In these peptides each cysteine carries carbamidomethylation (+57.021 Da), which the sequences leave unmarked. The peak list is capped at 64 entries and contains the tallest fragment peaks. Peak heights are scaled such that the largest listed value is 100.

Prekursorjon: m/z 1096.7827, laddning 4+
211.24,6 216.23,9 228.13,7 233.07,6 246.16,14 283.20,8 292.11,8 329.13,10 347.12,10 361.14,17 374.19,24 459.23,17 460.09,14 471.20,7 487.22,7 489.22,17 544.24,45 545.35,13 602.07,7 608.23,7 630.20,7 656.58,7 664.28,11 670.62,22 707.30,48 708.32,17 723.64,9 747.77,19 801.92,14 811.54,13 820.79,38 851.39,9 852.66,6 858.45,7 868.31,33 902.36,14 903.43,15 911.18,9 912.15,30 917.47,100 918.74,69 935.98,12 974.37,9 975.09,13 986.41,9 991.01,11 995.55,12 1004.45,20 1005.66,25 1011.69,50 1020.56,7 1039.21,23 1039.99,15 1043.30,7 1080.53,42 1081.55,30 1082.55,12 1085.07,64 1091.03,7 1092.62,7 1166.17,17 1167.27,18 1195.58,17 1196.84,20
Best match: TSGDKPPLFCVHPAGGLSWCYAGLMTNIGTDYPIYGLQAR
Reliability: 99%
PTMs: only the fixed ones; Elemental formula: C197H295N51O57S3; Calculated monoisotopic mass: 4383.0915 Da; Bond coverage: 16 of 39; Protein match: Dimodular nonribosomal peptide synthase (dhbF, P45745); Residues: 2124-2163; Organism: Bacillus subtilis; Observed mass: 4383.102 Da; Residues whose order the peaks leave open: T1-D4, P6-G16, S18-W19, A22-G23, L24-T30, P33-I34, A39-R40
Peak annotations:
ion	m/z
y8+	917.47
y6+	707.30
y5+	544.24
y9+	1080.53
b23+++	820.79
b17++	868.31
y9+ M+1	1081.55
y3+	374.19
b19++	1004.45
b21++	1166.17
y6+ M+1	708.32
y8++	459.23
b4+	361.14
y10+	1195.58
b5+	489.22
y2+	246.16
b16++	811.54
y5+ M+1	545.35
b20+++	723.64
b5-H2O+	471.20
y4+	487.22

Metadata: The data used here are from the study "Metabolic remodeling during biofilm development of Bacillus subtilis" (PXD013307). This one is from Bacillus subtilis subsp. subtilis NCIB 3610 = ATCC 6051 = DSM 10. The sample: strain: NCIB 3610; material: pellicle biofilm cells; time: 28 h. The peptides come from proteins digested with trypsin. The method of fragmentation was HCD. Fragments were measured at unit resolution, so match them within 0.5 m/z.